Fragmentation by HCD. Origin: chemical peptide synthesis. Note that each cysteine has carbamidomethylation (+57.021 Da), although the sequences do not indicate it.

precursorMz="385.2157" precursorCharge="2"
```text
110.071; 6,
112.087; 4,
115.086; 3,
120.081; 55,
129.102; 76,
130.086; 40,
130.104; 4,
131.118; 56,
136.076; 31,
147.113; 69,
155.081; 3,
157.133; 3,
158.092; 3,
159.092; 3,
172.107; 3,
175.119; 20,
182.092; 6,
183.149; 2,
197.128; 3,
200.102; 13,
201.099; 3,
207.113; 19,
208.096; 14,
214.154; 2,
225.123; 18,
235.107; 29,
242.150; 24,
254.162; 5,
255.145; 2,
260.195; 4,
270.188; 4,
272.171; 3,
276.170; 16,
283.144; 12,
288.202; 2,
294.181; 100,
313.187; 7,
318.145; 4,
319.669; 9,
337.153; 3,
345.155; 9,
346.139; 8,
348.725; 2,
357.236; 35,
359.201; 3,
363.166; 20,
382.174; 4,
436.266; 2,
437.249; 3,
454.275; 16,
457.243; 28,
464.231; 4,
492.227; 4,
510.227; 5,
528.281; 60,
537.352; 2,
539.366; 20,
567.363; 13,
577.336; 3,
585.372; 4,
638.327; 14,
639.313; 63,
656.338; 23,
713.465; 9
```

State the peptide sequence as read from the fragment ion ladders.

For the precursor at m/z 385.2157 in charge state 2+, the neutral mass is 768.417 Da.

y series, C-terminal end first, starting from the mass of water plus a proton (19.018):
y1 147.113: +128.095 = K
y2 294.181: +147.068 = F
y3 457.243: +163.062 = Y
y4 528.281: +71.038 = A
y5 656.338: +128.057 = Q
What remains between the final y ion and the whole peptide (MH+)? 113.09 = L/I

b ions, from the N-terminus, starting at a proton (1.007):
b2 242.150: +241.143 = perhaps L/I + Q (order unknown)
b3 313.187: +71.037 = A
From the last b ion to the whole peptide (MH+, less water): 438.23 = an unread stretch

Sequence matched: LQAYFK (theoretical mass 768.417 Da). The steps do not tell L from I, so the letters chosen there are not shown by the ladders.

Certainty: confident
Matched peaks: 120.081 is immonium F; 129.102 is y1-H2O; 130.086 is y1-NH3; 130.104 is y1-H2O isotope; 136.076 is immonium Y; 147.113 is y1; 172.107 is internal QA-CO; 200.102 is internal QA; 207.113 is internal AY-CO; 214.154 is a2; 225.123 is b2-NH3; 235.107 is internal AY; 242.150 is b2; 276.170 is y2-H2O; 294.181 is y2; 313.187 is b3; 363.166 is internal QAY; 382.174 is internal AYF; 457.243 is y3; 528.281 is y4; 639.313 is y5-NH3; 656.338 is y5